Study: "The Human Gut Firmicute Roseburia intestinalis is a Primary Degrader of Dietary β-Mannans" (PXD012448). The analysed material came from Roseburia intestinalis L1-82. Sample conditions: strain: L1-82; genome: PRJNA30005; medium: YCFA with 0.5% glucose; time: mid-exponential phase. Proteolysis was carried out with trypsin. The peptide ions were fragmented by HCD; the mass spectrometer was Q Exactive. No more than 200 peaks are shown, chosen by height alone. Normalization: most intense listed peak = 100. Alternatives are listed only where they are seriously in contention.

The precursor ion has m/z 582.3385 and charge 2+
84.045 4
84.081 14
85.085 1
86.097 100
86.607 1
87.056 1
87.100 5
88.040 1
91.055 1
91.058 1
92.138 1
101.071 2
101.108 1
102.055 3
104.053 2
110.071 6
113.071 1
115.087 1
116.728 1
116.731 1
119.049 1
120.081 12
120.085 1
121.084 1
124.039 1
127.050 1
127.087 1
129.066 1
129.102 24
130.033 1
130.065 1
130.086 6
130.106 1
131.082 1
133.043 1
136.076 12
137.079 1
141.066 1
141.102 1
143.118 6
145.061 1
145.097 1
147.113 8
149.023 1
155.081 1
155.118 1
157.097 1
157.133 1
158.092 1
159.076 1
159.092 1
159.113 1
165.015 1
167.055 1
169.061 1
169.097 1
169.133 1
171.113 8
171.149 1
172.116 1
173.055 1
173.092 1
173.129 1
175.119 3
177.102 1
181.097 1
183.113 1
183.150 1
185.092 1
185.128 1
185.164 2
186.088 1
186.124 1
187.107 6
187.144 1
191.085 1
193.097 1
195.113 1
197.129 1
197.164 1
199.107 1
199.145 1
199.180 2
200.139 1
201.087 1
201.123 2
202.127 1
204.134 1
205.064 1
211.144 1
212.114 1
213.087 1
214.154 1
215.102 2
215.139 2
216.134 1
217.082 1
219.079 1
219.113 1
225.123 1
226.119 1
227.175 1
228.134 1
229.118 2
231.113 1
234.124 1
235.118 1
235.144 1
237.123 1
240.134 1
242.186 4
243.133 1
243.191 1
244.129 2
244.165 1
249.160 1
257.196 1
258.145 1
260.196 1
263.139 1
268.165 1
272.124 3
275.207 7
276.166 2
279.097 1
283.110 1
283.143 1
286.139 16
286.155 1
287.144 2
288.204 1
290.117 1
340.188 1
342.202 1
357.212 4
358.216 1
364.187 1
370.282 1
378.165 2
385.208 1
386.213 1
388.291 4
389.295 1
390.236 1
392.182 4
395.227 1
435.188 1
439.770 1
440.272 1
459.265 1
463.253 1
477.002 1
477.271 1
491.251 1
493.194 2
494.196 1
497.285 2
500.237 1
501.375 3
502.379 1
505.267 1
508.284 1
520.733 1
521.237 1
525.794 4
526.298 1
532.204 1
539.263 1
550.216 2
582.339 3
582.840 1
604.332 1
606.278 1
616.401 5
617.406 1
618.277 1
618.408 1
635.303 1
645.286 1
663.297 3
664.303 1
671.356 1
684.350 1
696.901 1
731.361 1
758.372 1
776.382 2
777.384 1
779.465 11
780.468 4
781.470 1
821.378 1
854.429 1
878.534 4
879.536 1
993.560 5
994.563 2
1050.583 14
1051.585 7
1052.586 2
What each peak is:
- 147.113: y1
- 275.207: y2
- 388.291: y3
- 501.375: y4
- 616.401: y5
- 779.465: y6
- 390.236: y6++
- 878.534: y7
- 439.770: y7++
- 993.560: y8
- 497.285: y8++
- 1050.583: y9
- 525.794: y9++
- 171.113: b2
- 286.139: b3
- 385.208: b4
- 663.297: b6
- 776.382: b7
- 129.102: y1-H2O
- 130.086: y1-NH3
- 257.196: y2-H2O
- 370.282: y3-H2O
- 645.286: b6-H2O
- 758.372: b7-H2O
- 143.118: a2
- 258.145: a3
- 357.212: a4
- 635.303: a6
- 582.339: parent++
- 145.061: int. GD-CO
- 173.055: int. GD
- 187.107: int. DV-CO
- 199.180: int. IL-CO
- 201.123: int. DI-CO
- 215.102: int. DV
- 227.175: int. IL
- 229.118: int. DI
- 235.144: int. VY-CO
- 242.186: int. LK
- 263.139: int. VY
- 272.124: int. GDV
- 279.097: int. YD
- 342.202: int. DIL
- 378.165: int. DVY
- 392.182: int. YDI
- 435.188: int. GDVY
- 491.251: int. VYDI
- 493.194: int. DVYD
- 505.267: int. YDIL
- 84.081: imm K-NH3
- 86.097: imm L/I
- 88.040: imm D
- 101.108: imm K
- 136.076: imm Y
- 85.085: imm K-NH3 13C
- 87.100: imm L/I 13C
- 137.079: imm Y 13C
- 172.116: b2 13C
- 202.127: int. DI-CO 13C
- 243.191: int. LK 13C
- 287.144: b3 13C
- 358.216: a4 13C
- 386.213: b4 13C
- 389.295: y3 13C
- 440.272: y7++ 13C
- 494.196: int. DVYD 13C
- 502.379: y4 13C
- 526.298: y9++ 13C
- 582.840: parent++ 13C
- 617.406: y5 13C
- 618.408: y5 13C2
- 664.303: b6 13C
- 777.384: b7 13C
- 780.468: y6 13C
- 781.470: y6 13C2
- 879.536: y7 13C
- 994.563: y8 13C
- 1051.585: y9 13C
- 1052.586: y9 13C2
Best candidate: IGDVYDILKK, 0.99
Chemical formula: C54H90N12O16 | Mass error: +2.3 ppm | Cleavages seen: 9 of 9 | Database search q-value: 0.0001 | Neutral mass: 1162.662 Da | Order taken from the database: none